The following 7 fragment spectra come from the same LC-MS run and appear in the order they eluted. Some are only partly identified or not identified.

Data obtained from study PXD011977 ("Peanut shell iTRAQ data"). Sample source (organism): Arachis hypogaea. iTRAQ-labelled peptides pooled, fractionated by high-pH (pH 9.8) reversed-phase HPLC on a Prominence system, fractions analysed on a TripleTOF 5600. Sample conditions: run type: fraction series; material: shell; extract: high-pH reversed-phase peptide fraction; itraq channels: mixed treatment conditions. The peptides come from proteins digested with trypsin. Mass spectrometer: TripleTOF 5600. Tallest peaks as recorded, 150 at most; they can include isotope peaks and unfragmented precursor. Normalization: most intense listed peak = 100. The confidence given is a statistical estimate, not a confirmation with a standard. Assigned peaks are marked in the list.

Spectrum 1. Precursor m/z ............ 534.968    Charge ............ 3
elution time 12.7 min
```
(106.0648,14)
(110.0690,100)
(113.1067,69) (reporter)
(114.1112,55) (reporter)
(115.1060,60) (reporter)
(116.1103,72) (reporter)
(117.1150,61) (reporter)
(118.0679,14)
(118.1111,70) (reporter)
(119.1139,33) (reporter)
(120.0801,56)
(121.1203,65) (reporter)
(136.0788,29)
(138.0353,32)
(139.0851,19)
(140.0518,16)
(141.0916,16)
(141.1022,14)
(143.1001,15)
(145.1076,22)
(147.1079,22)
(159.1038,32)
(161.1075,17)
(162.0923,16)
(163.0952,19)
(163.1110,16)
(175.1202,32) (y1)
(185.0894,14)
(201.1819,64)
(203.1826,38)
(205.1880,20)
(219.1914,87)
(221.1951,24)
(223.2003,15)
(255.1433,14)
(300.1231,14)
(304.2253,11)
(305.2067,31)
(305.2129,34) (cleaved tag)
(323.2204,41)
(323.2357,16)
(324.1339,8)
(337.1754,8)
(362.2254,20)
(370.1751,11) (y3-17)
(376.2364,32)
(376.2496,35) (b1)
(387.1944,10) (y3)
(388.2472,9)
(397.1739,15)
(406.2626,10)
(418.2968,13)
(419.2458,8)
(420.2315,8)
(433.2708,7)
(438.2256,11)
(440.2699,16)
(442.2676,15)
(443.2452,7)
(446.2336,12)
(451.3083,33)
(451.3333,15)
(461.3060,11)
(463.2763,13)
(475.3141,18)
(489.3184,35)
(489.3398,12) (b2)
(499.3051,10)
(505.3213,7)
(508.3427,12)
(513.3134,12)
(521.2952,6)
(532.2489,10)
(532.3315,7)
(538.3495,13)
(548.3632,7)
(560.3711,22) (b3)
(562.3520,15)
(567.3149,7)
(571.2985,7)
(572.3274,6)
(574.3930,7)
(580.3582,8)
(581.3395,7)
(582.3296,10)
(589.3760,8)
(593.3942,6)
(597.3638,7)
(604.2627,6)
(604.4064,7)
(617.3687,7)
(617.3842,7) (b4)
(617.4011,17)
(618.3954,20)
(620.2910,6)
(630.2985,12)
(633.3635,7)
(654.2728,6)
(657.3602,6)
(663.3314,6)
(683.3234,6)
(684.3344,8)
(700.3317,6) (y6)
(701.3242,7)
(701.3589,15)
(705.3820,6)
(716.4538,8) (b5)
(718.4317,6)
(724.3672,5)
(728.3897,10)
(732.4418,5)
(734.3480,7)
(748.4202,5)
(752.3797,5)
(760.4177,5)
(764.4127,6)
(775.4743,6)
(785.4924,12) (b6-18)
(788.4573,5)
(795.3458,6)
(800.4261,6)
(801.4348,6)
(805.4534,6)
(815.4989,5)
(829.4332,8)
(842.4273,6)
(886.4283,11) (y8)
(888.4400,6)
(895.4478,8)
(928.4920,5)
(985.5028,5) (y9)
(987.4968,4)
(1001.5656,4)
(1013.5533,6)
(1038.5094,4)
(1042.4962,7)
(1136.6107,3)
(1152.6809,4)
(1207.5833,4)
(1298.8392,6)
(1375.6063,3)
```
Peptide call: [iTRAQ8plex]-AIAGVSVANQPDR as its M+1 isotope (toss-up)

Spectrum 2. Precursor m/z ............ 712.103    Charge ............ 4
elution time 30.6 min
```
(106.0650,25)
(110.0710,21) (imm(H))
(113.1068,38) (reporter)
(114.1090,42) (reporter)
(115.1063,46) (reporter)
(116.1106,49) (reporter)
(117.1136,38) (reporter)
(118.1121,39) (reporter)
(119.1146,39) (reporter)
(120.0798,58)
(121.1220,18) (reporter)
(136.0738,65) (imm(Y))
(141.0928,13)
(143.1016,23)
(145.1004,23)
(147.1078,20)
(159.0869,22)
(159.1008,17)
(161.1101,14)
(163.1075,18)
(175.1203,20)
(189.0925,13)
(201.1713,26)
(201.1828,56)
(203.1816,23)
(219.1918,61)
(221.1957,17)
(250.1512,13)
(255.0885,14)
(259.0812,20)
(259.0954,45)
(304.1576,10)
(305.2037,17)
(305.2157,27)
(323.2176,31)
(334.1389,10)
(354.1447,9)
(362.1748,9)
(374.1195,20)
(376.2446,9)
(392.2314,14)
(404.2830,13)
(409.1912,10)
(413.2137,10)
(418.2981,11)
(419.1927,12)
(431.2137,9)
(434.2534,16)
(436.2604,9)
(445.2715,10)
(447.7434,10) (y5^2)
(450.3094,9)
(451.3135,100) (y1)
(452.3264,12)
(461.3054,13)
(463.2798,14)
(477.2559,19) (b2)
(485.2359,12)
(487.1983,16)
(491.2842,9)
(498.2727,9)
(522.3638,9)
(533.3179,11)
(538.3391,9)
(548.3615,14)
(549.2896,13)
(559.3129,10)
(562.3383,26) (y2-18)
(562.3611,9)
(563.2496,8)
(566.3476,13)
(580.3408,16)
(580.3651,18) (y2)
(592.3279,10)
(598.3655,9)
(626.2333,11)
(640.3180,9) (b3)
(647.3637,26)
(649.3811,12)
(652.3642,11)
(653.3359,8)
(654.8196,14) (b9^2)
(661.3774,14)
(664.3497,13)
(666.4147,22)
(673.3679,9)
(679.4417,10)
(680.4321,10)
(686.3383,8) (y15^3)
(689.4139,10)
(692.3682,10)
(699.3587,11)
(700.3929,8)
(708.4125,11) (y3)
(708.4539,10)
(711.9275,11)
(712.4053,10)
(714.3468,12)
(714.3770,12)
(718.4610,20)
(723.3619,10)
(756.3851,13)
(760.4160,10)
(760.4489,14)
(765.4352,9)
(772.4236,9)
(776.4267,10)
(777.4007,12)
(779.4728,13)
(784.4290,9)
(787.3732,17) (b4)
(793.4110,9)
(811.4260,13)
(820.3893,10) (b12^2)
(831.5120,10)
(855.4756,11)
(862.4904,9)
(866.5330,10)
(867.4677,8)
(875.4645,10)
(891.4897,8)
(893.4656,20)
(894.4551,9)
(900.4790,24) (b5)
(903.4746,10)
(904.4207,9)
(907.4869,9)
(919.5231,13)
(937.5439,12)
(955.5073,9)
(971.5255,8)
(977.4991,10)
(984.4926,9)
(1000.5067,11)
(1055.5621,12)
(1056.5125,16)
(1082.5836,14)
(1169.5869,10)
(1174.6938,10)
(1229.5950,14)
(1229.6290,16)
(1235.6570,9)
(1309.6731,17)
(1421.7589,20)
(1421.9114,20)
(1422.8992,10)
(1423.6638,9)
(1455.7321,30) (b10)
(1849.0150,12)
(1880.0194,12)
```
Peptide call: [iTRAQ8plex]-GDYFLVGHDFPSYM[Oxidation]DAQEK[iTRAQ8plex] as its M+2 isotope (very likely)

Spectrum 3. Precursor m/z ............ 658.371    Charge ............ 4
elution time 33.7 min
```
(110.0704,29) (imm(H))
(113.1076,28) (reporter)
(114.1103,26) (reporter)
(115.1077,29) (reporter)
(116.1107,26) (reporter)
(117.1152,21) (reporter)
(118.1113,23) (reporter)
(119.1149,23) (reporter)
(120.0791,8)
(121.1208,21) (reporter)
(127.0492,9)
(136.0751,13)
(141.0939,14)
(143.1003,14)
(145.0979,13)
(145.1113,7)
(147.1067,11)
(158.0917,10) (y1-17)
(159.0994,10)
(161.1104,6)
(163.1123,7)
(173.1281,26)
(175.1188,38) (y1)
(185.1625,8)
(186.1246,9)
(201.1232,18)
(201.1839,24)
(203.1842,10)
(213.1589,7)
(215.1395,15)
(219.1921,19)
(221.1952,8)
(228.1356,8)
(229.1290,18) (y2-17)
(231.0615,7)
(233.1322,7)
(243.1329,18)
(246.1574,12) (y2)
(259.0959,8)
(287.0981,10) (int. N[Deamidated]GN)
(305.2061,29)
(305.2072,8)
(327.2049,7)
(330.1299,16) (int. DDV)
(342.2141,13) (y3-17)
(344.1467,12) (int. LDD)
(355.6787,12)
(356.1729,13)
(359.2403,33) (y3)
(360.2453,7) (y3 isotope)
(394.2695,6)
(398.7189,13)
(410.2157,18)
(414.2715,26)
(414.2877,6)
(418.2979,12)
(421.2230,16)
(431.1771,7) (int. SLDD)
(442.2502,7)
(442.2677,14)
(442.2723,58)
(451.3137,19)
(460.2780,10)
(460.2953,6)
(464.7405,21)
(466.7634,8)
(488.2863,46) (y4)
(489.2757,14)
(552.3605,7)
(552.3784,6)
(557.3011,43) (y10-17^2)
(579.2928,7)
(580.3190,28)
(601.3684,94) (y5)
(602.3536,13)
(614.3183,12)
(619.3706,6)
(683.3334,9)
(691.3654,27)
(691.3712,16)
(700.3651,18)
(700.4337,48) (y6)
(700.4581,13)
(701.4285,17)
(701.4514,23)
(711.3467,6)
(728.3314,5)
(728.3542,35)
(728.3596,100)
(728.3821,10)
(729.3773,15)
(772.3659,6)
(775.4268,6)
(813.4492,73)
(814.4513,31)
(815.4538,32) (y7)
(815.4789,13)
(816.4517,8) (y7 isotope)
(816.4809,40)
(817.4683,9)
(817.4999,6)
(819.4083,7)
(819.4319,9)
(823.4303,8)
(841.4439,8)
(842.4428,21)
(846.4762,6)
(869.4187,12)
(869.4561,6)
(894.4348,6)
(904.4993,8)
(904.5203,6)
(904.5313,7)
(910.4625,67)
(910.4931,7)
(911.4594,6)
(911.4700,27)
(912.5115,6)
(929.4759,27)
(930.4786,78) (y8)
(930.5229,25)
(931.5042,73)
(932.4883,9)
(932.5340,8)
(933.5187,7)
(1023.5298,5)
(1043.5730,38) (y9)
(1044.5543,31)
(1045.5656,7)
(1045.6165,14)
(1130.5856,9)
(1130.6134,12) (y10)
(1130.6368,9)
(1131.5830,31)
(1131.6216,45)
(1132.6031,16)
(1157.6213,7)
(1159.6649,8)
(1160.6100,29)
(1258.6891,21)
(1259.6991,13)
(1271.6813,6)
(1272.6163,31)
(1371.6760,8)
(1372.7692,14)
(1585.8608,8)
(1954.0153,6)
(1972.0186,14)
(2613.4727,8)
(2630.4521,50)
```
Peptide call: [iTRAQ8plex]-NIK[iTRAQ8plex]HN[Deamidated]GNISLDDVIEIAR (likely); or [iTRAQ8plex]-NIK[iTRAQ8plex]HNGN[Deamidated]ISLDDVIEIAR (long shot); or [iTRAQ8plex]-N[Deamidated]IK[iTRAQ8plex]HNGNISLDDVIEIAR (long shot)

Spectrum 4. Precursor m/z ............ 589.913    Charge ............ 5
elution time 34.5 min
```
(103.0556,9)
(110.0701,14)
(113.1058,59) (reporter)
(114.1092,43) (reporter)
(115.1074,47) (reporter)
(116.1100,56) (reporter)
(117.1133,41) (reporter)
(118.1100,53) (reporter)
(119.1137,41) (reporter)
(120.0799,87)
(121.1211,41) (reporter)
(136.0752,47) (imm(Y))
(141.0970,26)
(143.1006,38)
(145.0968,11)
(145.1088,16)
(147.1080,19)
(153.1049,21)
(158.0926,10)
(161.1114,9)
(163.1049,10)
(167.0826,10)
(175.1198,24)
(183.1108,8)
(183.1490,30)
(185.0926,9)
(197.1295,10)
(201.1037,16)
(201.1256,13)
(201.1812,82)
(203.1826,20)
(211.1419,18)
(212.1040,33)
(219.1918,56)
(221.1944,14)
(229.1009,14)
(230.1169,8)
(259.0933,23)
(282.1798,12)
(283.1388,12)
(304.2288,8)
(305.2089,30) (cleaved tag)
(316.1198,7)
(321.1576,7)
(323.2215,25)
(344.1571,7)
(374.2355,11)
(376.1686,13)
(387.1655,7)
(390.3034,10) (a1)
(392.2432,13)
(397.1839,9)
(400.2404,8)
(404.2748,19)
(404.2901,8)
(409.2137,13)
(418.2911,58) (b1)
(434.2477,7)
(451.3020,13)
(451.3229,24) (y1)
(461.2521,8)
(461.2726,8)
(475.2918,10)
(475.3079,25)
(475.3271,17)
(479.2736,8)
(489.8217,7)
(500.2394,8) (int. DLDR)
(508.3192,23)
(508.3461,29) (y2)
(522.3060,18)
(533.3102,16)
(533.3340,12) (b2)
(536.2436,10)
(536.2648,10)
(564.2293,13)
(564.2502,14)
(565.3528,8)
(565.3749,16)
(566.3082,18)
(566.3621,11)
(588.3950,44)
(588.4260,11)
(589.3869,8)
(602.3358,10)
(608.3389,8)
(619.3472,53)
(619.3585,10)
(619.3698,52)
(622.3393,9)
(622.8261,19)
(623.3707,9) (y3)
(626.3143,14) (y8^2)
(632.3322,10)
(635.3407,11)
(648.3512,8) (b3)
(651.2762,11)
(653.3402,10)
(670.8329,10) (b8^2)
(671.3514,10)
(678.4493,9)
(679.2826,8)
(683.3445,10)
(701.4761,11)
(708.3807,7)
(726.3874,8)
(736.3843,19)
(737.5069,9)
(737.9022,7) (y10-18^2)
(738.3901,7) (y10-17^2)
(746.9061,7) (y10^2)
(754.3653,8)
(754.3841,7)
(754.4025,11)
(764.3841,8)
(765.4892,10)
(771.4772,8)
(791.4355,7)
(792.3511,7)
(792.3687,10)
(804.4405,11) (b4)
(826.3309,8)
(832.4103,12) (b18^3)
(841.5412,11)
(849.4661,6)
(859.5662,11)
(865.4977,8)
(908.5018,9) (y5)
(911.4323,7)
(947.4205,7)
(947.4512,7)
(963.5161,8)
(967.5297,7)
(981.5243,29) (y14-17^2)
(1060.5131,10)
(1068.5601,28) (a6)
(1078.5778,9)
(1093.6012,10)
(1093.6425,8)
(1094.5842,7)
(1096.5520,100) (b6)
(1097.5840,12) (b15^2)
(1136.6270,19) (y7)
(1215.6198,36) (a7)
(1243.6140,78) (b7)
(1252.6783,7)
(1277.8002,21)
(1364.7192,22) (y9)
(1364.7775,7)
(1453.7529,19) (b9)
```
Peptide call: [iTRAQ8plex]-IN[Deamidated]DRYEFPLQLDLDREDGK[iTRAQ8plex] (near certain)

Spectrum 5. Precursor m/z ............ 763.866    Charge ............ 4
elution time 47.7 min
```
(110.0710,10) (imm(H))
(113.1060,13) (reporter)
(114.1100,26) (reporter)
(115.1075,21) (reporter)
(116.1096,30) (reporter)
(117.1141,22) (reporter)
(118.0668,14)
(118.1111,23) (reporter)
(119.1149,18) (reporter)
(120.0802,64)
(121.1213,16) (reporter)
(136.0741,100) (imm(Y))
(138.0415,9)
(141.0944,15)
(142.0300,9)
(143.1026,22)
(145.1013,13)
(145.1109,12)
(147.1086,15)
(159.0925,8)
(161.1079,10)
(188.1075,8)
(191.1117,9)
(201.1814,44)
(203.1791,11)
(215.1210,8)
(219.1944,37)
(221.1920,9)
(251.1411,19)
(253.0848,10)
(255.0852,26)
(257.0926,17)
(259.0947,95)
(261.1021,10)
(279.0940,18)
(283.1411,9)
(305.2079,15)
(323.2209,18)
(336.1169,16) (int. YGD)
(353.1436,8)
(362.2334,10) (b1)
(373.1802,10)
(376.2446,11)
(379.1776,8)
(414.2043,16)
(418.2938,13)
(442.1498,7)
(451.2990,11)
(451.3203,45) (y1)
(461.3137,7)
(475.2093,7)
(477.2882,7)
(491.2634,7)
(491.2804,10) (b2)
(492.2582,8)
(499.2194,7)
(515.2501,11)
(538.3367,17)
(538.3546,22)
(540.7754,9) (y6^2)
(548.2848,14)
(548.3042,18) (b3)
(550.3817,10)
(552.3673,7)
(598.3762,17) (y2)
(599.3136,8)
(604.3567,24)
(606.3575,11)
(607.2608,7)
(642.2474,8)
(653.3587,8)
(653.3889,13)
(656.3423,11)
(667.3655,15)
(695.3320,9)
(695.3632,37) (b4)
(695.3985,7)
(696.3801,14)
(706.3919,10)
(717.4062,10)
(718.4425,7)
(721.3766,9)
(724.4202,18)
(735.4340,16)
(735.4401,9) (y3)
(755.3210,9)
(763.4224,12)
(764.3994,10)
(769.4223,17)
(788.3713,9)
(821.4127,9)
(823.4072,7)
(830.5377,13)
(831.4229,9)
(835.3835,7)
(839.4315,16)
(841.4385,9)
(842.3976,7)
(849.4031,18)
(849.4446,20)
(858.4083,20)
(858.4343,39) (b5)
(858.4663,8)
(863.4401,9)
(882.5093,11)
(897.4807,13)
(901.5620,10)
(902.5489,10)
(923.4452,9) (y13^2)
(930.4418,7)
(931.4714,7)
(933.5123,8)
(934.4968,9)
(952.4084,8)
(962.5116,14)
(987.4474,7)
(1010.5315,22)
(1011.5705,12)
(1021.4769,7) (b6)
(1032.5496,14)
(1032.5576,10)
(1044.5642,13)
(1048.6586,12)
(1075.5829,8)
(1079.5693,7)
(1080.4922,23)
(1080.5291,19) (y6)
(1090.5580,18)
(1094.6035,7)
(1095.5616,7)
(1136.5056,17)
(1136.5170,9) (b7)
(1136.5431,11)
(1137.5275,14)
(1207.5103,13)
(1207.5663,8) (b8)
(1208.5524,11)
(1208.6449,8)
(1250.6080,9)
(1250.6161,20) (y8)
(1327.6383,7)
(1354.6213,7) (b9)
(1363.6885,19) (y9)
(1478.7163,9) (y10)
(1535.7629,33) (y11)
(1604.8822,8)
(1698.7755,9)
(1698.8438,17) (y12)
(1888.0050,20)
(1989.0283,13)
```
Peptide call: [iTRAQ8plex]-GEGFYYDAFYGDLGLN[Deamidated]DDHFK[iTRAQ8plex] (very likely)

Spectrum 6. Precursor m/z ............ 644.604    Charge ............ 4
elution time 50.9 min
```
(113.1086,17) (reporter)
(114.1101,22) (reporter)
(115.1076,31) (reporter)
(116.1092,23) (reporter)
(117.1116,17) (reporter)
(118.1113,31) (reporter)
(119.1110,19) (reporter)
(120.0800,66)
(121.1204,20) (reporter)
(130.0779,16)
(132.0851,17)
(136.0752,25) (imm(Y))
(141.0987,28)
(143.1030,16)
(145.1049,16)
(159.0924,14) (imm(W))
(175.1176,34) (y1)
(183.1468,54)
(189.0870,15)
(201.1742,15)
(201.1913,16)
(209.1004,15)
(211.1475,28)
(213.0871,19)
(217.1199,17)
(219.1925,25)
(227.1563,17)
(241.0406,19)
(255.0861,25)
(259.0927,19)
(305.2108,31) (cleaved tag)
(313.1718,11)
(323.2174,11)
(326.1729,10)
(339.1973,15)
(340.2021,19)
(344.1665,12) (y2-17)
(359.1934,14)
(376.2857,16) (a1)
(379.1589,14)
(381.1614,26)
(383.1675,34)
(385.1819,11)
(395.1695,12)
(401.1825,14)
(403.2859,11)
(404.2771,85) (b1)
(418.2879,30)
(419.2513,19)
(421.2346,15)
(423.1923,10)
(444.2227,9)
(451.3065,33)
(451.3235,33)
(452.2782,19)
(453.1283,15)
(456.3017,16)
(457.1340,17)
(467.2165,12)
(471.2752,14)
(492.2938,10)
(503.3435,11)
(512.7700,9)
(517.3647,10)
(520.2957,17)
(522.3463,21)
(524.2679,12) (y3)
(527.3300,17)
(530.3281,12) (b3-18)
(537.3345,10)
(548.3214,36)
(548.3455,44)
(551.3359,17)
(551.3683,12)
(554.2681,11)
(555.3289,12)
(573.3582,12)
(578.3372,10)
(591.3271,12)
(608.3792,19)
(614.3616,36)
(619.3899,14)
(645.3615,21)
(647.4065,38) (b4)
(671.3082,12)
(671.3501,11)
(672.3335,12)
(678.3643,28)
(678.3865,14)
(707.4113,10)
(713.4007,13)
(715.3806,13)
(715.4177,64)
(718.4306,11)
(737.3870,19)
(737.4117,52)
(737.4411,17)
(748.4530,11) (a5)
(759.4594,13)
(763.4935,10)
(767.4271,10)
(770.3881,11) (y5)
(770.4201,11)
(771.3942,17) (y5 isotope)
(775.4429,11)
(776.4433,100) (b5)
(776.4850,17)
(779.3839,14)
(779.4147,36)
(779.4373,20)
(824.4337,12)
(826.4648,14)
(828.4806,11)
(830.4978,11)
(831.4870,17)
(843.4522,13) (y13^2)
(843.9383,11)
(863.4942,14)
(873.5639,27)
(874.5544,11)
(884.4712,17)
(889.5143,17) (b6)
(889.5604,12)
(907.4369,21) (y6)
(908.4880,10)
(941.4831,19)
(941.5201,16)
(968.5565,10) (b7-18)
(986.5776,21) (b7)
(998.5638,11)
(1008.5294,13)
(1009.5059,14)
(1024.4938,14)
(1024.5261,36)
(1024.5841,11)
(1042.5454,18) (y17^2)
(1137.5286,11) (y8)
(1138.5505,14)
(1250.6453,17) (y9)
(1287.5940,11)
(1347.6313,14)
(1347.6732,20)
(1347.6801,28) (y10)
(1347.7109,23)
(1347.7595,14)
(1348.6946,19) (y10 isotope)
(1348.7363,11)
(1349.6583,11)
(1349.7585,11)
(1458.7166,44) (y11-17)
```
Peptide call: [iTRAQ8plex]-VSGVELPIQPLETHVFYWR as its M+1 isotope (near certain)

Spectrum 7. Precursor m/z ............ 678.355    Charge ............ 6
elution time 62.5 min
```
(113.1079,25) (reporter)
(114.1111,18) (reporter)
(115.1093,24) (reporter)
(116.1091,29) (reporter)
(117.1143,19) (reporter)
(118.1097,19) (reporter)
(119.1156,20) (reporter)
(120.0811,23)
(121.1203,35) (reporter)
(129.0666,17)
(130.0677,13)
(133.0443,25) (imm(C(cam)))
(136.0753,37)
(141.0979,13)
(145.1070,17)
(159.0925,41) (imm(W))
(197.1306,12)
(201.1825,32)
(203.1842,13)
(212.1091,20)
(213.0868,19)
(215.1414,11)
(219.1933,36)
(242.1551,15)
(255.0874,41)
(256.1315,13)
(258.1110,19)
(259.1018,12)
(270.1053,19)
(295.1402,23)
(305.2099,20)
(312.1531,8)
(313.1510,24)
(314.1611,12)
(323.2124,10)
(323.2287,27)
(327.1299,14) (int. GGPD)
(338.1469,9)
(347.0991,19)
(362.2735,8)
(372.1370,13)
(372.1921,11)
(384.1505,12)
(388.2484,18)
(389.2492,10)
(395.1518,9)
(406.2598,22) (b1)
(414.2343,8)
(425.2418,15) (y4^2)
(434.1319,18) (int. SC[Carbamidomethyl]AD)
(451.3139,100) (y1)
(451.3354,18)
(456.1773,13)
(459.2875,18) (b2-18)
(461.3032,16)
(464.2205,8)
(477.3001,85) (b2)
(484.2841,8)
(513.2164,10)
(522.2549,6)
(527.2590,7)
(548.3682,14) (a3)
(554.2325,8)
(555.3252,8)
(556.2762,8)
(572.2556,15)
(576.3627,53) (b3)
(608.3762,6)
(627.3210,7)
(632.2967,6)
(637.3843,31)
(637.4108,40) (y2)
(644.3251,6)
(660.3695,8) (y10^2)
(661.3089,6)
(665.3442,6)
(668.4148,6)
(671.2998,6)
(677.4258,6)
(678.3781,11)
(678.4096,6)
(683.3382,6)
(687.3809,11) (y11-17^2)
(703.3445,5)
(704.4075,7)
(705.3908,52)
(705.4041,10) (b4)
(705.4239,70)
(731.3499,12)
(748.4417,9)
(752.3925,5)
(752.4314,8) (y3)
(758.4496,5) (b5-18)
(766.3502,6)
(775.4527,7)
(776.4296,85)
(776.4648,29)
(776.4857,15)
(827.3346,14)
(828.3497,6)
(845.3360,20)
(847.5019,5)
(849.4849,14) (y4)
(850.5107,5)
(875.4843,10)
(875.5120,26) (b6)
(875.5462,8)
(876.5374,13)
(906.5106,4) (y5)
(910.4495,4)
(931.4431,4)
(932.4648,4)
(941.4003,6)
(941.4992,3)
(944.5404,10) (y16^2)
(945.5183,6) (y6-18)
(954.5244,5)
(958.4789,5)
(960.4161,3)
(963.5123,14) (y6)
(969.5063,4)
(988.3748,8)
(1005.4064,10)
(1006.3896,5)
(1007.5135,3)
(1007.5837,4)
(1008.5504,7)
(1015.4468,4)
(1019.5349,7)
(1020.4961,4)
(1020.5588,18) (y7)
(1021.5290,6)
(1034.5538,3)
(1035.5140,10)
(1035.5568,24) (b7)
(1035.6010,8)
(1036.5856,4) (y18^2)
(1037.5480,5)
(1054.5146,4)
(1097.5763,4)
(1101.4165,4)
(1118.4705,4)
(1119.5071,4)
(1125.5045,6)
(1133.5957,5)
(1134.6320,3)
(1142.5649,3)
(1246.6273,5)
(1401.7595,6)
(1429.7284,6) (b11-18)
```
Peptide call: [iTRAQ8plex]-TAVEAVC[Carbamidomethyl]PN[Deamidated]TVSC[Carbamidomethyl]ADILALAAEIASVLGGGPDWK[iTRAQ8plex] (toss-up); or [iTRAQ8plex]-TAVEAVC[Carbamidomethyl]PNTVSC[Carbamidomethyl]ADILALAAEIASVLGGGPDWK[iTRAQ8plex] as its M+1 isotope (long shot)
Either deamidation, or the instrument picked a heavier isotope.